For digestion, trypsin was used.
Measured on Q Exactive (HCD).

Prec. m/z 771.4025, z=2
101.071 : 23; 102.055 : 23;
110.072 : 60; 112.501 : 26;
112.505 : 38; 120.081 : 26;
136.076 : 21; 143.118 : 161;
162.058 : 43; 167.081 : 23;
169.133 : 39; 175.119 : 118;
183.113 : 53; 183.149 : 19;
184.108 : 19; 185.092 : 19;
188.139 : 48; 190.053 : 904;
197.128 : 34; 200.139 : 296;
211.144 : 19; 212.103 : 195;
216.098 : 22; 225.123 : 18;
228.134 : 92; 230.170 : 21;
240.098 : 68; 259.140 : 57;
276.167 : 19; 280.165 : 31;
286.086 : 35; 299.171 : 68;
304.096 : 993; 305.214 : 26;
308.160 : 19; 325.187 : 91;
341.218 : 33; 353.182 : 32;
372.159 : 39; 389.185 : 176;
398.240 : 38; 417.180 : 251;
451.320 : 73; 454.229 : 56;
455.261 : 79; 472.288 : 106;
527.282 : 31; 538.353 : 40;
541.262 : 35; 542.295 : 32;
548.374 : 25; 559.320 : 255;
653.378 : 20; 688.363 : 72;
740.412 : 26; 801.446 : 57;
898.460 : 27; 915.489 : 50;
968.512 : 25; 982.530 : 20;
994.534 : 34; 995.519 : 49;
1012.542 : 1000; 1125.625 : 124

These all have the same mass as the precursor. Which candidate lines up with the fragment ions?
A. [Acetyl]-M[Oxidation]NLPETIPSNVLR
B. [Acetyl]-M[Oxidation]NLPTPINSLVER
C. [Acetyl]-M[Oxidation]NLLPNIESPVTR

Choice C ([Acetyl]-M[Oxidation]NLLPNIESPVTR). Matched b and y ions: 5 for A, 5 for B and 12 for C.

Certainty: almost certain
Peak labels: E immonium = 102.055, a1 = 162.058, int. SP-H2O = 167.081, int. PV-CO = 169.133, y1 = 175.119, int. LP-CO = 183.149, int. PN-CO = 184.108, int. SP = 185.092, b1 = 190.053, int. PV = 197.128, int. NL-CO = 200.139, int. LP = 211.144, int. PN = 212.103, int. NL = 228.134, b2-CH4SO = 240.098, y2-NH3 = 259.140, y2 = 276.167, b2-H2O = 286.086, b2 = 304.096, int. LPN = 325.187, int. NLL = 341.218, b3-CH4SO = 353.182, a3 = 389.185, b3 = 417.180, int. PNIE = 454.229, y4-NH3 = 455.261, y4 = 472.288, int. PNIES = 541.262, y5-NH3 = 542.295, y5 = 559.320, y6 = 688.363, y7 = 801.446, y8-NH3 = 898.460, y8 = 915.489, y9-H2O = 994.534, y9-NH3 = 995.519, y9 = 1012.542, y10 = 1125.625